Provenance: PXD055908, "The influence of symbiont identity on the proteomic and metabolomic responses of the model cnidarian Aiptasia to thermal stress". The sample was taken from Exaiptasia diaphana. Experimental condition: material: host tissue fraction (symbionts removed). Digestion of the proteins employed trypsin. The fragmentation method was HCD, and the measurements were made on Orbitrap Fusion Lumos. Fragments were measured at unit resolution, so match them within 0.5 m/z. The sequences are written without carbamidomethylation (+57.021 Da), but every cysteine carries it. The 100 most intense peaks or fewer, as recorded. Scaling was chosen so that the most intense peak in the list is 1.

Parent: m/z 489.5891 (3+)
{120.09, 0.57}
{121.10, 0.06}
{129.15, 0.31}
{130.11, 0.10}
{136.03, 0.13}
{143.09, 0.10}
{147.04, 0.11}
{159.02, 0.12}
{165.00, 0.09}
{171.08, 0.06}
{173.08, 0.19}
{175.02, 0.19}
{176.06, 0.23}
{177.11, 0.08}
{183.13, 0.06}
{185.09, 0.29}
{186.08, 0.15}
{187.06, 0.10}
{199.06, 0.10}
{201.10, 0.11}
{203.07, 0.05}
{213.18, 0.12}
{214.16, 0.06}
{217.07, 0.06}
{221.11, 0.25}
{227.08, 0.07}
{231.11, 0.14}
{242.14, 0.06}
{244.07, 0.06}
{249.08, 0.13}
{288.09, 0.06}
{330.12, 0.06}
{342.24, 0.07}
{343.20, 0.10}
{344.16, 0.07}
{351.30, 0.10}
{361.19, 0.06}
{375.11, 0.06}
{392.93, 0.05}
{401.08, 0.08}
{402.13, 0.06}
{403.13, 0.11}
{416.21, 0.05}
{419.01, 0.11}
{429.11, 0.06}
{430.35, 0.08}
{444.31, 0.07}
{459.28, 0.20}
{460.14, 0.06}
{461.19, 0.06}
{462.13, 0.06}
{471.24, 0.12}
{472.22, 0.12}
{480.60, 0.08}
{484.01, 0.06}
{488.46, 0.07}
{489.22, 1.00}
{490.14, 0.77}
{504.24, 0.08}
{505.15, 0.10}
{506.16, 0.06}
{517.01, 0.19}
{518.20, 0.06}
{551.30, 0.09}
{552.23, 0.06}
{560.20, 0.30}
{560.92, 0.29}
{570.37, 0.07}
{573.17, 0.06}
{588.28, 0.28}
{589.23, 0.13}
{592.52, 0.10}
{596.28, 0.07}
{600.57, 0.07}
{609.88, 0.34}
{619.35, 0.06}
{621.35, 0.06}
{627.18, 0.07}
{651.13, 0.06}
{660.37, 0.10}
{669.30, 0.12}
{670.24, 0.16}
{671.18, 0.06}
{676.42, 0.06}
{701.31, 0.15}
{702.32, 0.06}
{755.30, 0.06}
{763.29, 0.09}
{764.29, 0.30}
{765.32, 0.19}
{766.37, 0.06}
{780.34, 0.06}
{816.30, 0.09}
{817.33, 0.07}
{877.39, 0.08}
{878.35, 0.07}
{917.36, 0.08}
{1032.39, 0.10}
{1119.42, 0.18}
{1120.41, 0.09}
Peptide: FTVSDTDIGKIDR
Match confidence: firm
Precursor mass error: +2.9 ppm; Share of listed intensity explained: 28%; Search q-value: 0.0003; Source protein: PLAT domain-containing protein (A0A913XSV4); Residues: 226-238; Precursor neutral mass: 1465.745 Da; Residues the ladder does not order: G9-K10, I11-D12
Matched peaks:
175.02 y1
403.13 y3
588.28 y5
701.31 y6
351.30 y6^2
816.30 y7
917.36 y8
459.28 y8^2
1032.39 y9
517.01 y9^2
1119.42 y10
560.20 y10^2
609.88 y11^2
660.37 y12^2
249.08 b2
651.13 b6
330.12 b3-H2O
221.11 a2
120.09 imm F
702.32 y6 M+1
1120.41 y10 M+1